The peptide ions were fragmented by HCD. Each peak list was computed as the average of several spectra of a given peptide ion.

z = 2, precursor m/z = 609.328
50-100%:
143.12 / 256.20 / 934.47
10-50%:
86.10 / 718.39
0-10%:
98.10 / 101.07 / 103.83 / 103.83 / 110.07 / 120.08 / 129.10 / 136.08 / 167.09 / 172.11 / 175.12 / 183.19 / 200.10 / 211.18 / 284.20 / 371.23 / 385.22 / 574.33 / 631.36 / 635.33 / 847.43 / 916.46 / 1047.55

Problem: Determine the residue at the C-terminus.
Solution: Arginine, R.

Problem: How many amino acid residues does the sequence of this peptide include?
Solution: Residue count: 12.

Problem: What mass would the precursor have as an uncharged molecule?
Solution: The calculation (m/z − 1.00728) × 2 returns 1216.641 Da.

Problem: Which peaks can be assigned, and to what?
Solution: [(175.12, "y1 +R"), (574.33, "y6"), (631.36, "y7 +G"), (718.39, "y8 +S"), (847.43, "y9 +E"), (934.47, "y10 +S"), (1047.55, "y11 +I"), (284.20, "b2 +[Carbamidomethyl]-II"), (371.23, "b3 +S"), (385.22, "y4-NH3"), (916.46, "y10-H2O"), (143.12, "a1"), (256.20, "a2"), (200.10, "AAG internal"), (86.10, "imm(L/I)")]

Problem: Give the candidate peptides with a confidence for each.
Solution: [Carbamidomethyl]-IISESGTAAGVR - 0.99

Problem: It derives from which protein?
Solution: Alanine--tRNA ligase (alaS, P00957), residues 682 to 693.

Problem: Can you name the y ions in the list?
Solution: y1, y6, y7, y8, y9, y10 and y11.

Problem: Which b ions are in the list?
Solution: b2 and b3.

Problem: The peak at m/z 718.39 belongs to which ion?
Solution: For m/z 718.39, the assignment is y8: the last 8 residues (SGTAAGVR), charge 1+.